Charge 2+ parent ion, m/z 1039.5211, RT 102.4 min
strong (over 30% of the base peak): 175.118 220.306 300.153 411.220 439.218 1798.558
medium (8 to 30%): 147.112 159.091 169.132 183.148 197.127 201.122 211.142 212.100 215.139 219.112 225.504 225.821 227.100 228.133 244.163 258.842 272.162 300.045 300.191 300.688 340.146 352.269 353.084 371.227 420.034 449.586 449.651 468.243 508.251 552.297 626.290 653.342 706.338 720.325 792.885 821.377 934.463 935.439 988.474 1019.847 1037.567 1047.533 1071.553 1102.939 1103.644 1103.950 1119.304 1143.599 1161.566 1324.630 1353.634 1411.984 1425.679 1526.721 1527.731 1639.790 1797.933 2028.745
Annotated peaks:
y1: 147.112
b3: 340.146
a4: 411.220
b4: 439.218
y4: 468.243
b5: 552.297
b6: 653.342
y6: 720.325
y7: 821.377
y8: 934.463
y9: 1047.533
y10-H2O: 1143.599
y10: 1161.566
y11: 1324.630
y12: 1425.679
y13: 1526.721
y13 M+1: 1527.731
y14: 1639.790
Interpretation: [Gln->pyro-Glu]-QDIVLTTYNILTHDYGTK, probability 99%
Mods: cyclisation to pyroglutamate on the N-terminus
Chemical formula: C94H144N22O31
Error: -4.4 ppm
Bond coverage: 12 of 17
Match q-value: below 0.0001
Observed mass: 2077.028 Da

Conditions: Sample: Homo sapiens. Conditions of this sample: strain: HEK293; material: cell lysate; extract: GFP-Trap affinity pull-down. Digest: trypsin. Instrument used: Q Exactive HF-X. Fragmentation used: HCD.